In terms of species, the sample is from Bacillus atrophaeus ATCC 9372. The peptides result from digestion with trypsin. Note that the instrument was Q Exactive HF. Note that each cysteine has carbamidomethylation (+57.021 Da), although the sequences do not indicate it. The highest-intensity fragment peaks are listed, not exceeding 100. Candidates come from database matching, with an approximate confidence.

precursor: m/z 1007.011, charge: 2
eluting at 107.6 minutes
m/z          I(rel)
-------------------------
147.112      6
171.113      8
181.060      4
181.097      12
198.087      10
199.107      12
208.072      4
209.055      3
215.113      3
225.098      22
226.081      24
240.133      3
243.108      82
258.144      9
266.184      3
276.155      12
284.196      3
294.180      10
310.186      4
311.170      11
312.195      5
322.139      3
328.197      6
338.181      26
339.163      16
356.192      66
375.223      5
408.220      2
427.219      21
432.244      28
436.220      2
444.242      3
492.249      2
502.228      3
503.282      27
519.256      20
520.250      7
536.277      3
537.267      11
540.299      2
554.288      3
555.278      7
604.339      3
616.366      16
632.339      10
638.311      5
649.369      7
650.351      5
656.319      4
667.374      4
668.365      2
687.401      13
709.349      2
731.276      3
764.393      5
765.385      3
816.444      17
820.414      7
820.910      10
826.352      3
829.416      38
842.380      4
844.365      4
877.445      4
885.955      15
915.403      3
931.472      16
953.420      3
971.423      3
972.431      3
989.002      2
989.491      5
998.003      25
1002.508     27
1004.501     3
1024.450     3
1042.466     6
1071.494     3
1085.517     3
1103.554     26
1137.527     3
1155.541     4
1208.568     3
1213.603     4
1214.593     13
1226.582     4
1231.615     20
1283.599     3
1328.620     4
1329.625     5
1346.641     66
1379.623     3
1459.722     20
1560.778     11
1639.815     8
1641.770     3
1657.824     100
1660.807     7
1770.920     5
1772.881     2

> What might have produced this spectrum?
- QNLPTIDQTADEALAGVEK [0.99]

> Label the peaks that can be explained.
y1 (147.112); internal PT-CO (171.113); internal PT-H2O (181.097); internal PT (199.107); a2 (215.113); b2-H2O (225.098); b2-NH3 (226.081); b2 (243.108); y2-H2O (258.144); y2 (276.155); a3 (328.197); b3-H2O (338.181); b3-NH3 (339.163); b3 (356.192); y3 (375.223); internal PTID (427.219); y4 (432.244); b4-NH3 (436.220); y5 (503.282); b5-H2O (536.277); b5-NH3 (537.267); b5 (554.288); internal PTIDQ (555.278); y6 (616.366); b6-H2O (649.369); b6-NH3 (650.351); internal PTIDQT (656.319); b6 (667.374); y7 (687.401); b7-H2O (764.393); y8 (816.444); y16-H2O++ (820.414); y16-NH3++ (820.910); y16++ (829.416); y17-NH3++ (877.445); y17++ (885.955); y9 (931.472); precursor-H2O++ (998.003); y10 (1002.508); y11 (1103.554); y12-H2O (1213.603); y12-NH3 (1214.593); y12 (1231.615); y13-H2O (1328.620); y13-NH3 (1329.625); y13 (1346.641); y14 (1459.722); y15 (1560.778); y16-H2O (1639.815); y16 (1657.824); y17 (1770.920)

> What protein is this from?
Transketolase (BATR1942_06975, A0ABM5LWU4), residues 521 to 539.

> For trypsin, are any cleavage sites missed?
No site was missed.

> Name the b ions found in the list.
b2, b3, b5 and b6.

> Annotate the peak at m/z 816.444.
m/z 816.444, ion y8, the last 8 residues (EALAGVEK), charge 1+.